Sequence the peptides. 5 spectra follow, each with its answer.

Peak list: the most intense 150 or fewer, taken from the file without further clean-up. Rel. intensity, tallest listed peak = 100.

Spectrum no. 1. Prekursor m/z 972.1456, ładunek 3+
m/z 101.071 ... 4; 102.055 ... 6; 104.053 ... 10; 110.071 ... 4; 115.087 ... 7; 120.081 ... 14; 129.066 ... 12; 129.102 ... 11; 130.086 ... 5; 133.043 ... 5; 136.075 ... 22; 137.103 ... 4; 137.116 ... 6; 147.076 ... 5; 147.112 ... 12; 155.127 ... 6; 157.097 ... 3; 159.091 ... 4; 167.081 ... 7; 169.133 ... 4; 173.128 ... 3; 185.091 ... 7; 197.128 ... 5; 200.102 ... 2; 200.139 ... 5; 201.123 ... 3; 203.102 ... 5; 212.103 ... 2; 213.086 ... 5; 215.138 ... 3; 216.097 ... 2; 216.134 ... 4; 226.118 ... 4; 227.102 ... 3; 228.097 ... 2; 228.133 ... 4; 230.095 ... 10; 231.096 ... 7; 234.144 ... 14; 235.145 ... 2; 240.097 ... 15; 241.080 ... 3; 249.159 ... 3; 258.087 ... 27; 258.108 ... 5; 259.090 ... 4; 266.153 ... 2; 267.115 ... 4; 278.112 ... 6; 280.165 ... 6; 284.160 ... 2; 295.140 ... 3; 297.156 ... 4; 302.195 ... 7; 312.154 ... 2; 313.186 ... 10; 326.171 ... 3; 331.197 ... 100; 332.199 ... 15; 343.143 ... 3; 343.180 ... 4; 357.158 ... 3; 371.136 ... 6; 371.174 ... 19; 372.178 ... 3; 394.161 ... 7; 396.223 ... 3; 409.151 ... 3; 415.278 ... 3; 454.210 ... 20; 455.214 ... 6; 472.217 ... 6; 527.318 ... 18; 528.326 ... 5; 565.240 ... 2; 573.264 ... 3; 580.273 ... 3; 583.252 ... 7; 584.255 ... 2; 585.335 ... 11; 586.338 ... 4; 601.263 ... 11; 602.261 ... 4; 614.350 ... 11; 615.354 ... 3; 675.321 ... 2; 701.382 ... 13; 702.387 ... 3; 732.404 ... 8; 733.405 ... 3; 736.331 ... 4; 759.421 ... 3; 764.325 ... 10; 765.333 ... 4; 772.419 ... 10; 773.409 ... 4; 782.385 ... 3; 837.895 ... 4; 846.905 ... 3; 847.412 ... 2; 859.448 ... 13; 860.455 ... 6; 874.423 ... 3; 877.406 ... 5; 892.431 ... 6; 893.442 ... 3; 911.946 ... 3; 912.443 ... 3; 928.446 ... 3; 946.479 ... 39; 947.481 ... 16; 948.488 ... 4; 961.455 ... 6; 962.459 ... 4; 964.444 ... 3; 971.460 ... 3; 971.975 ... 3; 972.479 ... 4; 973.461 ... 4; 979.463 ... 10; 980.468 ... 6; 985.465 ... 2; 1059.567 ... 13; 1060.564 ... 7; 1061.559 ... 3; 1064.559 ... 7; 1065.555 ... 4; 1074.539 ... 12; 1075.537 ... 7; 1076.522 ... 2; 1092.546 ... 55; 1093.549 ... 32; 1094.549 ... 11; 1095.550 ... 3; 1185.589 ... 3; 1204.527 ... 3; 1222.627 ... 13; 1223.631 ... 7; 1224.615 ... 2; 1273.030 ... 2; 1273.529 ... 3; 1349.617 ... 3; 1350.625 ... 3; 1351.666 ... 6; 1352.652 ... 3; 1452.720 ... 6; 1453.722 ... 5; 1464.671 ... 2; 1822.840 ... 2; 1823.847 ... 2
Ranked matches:
  KGSAQLFC(cam)SIPC(cam)ITEYISSASSPVPSK: 0.99
Calculated monoisotopic mass: 2913.4252 Da; Matched intensity: 70%; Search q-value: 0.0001; Protein match: Zinc finger MYM-type protein 1 (ZMYM1, Q5SVZ6); Location: 106-132; Order not fixed by the main ion series: K1-L6, P11-C12, P23-V24
Identified fragments: y1 (147.11) | y2 (234.14) | y3 (331.20) | y5 (527.32) | y6 (614.35) | y7 (701.38) | y8 (772.42) | y9 (859.45) | y10 (946.48) | y11 (1059.57) | y12 (1222.63) | y13 (1351.67) | y14 (1452.72) | y17++ (911.95) | b6 (585.34) | b7 (732.40) | b8 (892.43) | b9 (979.46) | b10 (1092.55) | b12++ (675.32) | b14++ (782.39) | b15++ (846.91) | b16++ (928.45) | y1-H2O (129.10) | y1-NH3 (130.09) | y2-H2O (216.13) | y3-H2O (313.19) | y3-H2O++ (157.10) | b8-H2O (874.42) | b9-H2O (961.46) | b10-H2O (1074.54) | b15-H2O++ (837.90) | a10 (1064.56) | SP-H2O internal (167.08) | PV-CO internal (169.13) | SI-CO internal (173.13) | SP internal (185.09) | PV internal (197.13) | AQ internal (200.10) | SI internal (201.12) | TE-CO internal (203.10) | TE-H2O internal (213.09) | IT internal (215.14) | GSA internal (216.10) | TE internal (231.10) | SPV internal (284.16) | IPC(cam) internal (371.17) | TEY internal (394.16) | PC(cam)ITE internal (601.26) | PC(cam)ITEY internal (764.33) | imm(Q) (101.07) | imm(E) (102.06) | imm(F) (120.08) | imm(C(cam)) (133.04) | imm(Y) (136.08) | y2 13C (235.15) | y3 13C (332.20) | IPC(cam) internal 13C (372.18) | y5 13C (528.33) | b6 13C (586.34) | PC(cam)ITE internal 13C (602.26) | y6 13C (615.35) | y7 13C (702.39) | b7 13C (733.41) | PC(cam)ITEY internal 13C (765.33) | b15++ 13C (847.41) | y9 13C (860.46) | b8 13C (893.44) | y17++ 13C (912.44) | y10 13C (947.48) | y10 13C2 (948.49) | b9-H2O 13C (962.46) | b9 13C (980.47) | y11 13C (1060.56) | y11 13C2 (1061.56) | a10 13C (1065.56) | b10-H2O 13C (1075.54) | b10 13C (1093.55) | b10 13C2 (1094.55) | b10 13C3 (1095.55) | y12 13C (1223.63) | y14 13C (1453.72)

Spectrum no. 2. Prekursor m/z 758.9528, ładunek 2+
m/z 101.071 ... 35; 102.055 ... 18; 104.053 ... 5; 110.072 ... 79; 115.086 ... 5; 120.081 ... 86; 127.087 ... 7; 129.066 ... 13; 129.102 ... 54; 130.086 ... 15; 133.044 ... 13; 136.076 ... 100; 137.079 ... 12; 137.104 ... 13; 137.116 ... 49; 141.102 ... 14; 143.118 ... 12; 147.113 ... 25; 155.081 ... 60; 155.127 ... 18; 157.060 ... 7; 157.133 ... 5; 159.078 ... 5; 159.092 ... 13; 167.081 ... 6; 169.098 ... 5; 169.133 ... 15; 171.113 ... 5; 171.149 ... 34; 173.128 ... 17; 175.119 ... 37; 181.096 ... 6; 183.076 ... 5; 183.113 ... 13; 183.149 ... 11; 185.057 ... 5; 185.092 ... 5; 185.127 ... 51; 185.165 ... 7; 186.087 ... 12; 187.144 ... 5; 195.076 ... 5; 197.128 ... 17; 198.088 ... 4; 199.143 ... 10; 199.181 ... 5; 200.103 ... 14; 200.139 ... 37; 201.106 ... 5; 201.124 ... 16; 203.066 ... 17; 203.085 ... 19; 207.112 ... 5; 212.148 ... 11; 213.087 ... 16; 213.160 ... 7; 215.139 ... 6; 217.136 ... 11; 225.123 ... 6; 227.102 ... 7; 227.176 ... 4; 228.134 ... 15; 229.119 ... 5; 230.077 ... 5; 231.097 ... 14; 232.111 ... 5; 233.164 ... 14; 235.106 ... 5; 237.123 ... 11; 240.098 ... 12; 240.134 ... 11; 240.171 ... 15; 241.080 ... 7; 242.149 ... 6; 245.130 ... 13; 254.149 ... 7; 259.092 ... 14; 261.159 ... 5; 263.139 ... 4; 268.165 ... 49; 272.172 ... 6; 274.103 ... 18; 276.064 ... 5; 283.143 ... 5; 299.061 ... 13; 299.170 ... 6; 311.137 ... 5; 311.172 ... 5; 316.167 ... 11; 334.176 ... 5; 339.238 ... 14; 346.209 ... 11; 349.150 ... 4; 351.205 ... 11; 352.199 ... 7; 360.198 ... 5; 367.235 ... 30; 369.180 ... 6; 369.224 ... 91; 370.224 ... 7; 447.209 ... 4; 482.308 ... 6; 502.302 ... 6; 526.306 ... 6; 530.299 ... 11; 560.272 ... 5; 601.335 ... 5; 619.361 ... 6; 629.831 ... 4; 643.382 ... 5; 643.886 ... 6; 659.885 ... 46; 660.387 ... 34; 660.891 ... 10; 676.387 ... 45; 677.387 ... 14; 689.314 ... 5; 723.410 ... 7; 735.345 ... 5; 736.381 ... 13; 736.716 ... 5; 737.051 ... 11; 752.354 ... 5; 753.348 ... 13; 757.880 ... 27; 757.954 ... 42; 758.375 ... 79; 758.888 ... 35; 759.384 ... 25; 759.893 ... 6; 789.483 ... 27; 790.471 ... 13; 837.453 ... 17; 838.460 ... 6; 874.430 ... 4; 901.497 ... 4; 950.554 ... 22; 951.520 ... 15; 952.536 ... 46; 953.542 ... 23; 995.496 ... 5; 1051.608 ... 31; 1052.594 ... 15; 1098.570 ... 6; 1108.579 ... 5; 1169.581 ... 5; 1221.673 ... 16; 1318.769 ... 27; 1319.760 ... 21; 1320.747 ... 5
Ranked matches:
  VVPGIVYLGHIPPR: 0.99
Calculated monoisotopic mass: 1515.8926 Da; Matched intensity: 33%; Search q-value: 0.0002; Protein match: Activator of basal transcription 1 (ABT1, Q9ULW3); Location: 43-56; Order not fixed by the main ion series: P3-I5, Y7-L8
Identified fragments: y1 (175.12) | y2 (272.17) | y3 (369.22) | y4 (482.31) | y5 (619.36) | y6 (676.39) | y8 (952.54) | y9 (1051.61) | y9++ (526.31) | y12 (1318.77) | y12++ (659.89) | b2 (199.14) | y3-NH3 (352.20) | a2 (171.15) | VPG internal (254.15) | PGI internal (268.17) | YLG internal (334.18) | VPGI internal (367.24) | PGIVY internal (530.30) | PGIVYL internal (643.38) | imm(H) (110.07) | imm(Y) (136.08) | imm(Y) 13C (137.08) | y3 13C (370.22) | y12++ 13C (660.39) | y12++ 13C2 (660.89) | y6 13C (677.39) | y8 13C (953.54)

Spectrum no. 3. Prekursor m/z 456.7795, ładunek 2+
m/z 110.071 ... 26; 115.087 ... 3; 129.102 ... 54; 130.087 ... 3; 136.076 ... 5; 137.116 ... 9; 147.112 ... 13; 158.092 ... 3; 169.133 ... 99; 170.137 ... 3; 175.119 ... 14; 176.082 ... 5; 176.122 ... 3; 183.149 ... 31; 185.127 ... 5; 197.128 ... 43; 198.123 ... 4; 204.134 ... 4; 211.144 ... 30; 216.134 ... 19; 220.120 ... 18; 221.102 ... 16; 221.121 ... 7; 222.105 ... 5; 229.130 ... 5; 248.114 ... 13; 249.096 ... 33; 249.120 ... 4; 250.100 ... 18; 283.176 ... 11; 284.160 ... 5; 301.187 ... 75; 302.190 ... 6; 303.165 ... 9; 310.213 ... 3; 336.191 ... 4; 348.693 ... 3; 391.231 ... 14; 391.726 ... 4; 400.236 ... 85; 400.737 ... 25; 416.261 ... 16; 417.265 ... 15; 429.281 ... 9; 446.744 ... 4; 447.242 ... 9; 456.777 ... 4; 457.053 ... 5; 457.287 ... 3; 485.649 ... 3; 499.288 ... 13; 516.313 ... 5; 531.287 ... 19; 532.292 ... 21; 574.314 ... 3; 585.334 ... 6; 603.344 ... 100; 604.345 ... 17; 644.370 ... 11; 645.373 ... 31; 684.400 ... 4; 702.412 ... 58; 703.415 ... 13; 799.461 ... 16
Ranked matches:
  LPVSSKPGK: 0.99
Calculated monoisotopic mass: 911.5440 Da; Matched intensity: 70%; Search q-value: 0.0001; Protein match: Replication factor C subunit 1 (RFC1, P35251); Location: 89-97; Order not fixed by the main ion series: none
Identified fragments: y1 (147.11) | y2 (204.13) | y3 (301.19) | y4 (429.28) | y5 (516.31) | y6 (603.34) | y7 (702.41) | y8 (799.46) | y8++ (400.24) | b2 (211.14) | b3 (310.21) | y1-H2O (129.10) | y1-NH3 (130.09) | y3-H2O (283.18) | y3-NH3 (284.16) | y5-NH3 (499.29) | y6-H2O (585.33) | y7-H2O (684.40) | y8-H2O++ (391.23) | y8-NH3++ (391.73) | a2 (183.15) | p++ (456.78) | PV-CO internal (169.13) | PV internal (197.13) | SK-H2O internal (198.12) | SK internal (216.13) | SSK internal (303.17) | PV-CO internal 13C (170.14) | y3 13C (302.19) | y8++ 13C (400.74) | y6 13C (604.35) | y7 13C (703.42)

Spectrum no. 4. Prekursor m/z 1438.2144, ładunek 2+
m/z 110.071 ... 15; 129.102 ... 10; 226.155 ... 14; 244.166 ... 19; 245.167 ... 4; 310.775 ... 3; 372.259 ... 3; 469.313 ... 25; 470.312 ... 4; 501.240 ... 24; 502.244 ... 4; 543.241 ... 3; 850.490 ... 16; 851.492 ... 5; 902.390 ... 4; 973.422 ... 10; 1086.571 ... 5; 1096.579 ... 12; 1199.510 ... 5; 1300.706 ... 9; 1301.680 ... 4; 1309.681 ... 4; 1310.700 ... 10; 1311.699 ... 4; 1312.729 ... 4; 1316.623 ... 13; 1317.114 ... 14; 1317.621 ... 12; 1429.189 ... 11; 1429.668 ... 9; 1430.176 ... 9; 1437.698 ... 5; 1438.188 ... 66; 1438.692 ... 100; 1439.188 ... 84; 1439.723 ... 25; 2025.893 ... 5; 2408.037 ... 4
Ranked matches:
  TRQDGSQEAPEAPLSSELEPFHPKPK: 0.90
Calculated monoisotopic mass: 2874.4148 Da; Matched intensity: 41%; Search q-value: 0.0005; Protein match: Mediator of DNA damage checkpoint protein 1 (MDC1, Q14676); Location: 1081-1106; Order not fixed by the main ion series: T1-D4, G5-E8, P10-E11, A12-E19, P20-H22, P25-K26
Identified fragments: y2 (244.17) | y3 (372.26) | y4 (469.31) | y7 (850.49) | b4 (501.24) | b8 (902.39) | b9 (973.42) | b11 (1199.51) | b19 (2025.89) | b24++ (1316.62) | y1-H2O (129.10) | y2-H2O (226.16) | p-H2O++ (1429.19) | p-NH3++ (1429.67) | imm(H) (110.07) | y2 13C (245.17) | y4 13C (470.31) | b4 13C (502.24) | y7 13C (851.49) | b24++ 13C (1317.11) | b24++ 13C2 (1317.62) | p-NH3++ 13C (1430.18)

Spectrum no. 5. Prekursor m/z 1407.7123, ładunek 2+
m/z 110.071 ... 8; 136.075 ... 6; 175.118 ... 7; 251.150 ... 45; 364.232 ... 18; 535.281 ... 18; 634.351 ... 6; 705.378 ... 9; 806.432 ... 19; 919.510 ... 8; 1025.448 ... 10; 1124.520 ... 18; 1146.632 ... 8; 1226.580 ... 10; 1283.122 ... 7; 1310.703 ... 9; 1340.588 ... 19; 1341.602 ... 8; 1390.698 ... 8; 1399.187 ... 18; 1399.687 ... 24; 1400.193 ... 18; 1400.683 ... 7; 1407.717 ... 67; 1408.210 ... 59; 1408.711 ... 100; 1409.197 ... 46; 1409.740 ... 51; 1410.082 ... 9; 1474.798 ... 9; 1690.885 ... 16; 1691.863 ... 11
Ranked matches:
  LHLSYC(cam)NHVTDQSINLLTAVGTTTR: 0.99
Calculated monoisotopic mass: 2813.4130 Da; Matched intensity: 44%; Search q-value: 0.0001; Protein match: Lysine-specific demethylase 2B (KDM2B, Q8NHM5); Location: 1243-1267; Order not fixed by the main ion series: L1-H2, S4-H8, T10-D11, Q12-I14, N15-L16, G21-T24
Identified fragments: y1 (175.12) | y5 (535.28) | y6 (634.35) | y7 (705.38) | y8 (806.43) | y9 (919.51) | y11 (1146.63) | y14 (1474.80) | y16 (1690.89) | b2 (251.15) | b3 (364.23) | b8 (1025.45) | b9 (1124.52) | b11 (1340.59) | p-NH3++ (1399.19) | imm(H) (110.07) | imm(Y) (136.08) | b11 13C (1341.60) | p-NH3++ 13C (1399.69) | p-NH3++ 13C2 (1400.19) | p-NH3++ 13C3 (1400.68)

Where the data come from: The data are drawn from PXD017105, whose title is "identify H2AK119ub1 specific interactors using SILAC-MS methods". In terms of species, the sample is from Homo sapiens. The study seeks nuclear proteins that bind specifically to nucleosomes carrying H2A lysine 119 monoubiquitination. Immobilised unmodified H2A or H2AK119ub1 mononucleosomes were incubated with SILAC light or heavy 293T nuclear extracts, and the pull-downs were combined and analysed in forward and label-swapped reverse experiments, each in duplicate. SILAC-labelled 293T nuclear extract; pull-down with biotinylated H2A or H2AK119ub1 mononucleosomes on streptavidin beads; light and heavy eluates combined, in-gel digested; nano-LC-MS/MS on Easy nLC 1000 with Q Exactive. Sample details: strain: HEK293T; material: nuclear extract pull-down; extract: mononucleosome pull-down, in-gel digest; bait: H2AK119ub1 mononucleosome and unmodified H2A mononucleosome mixed. Enzyme used for proteolysis: trypsin. Spectra were recorded on Q Exactive using HCD fragmentation.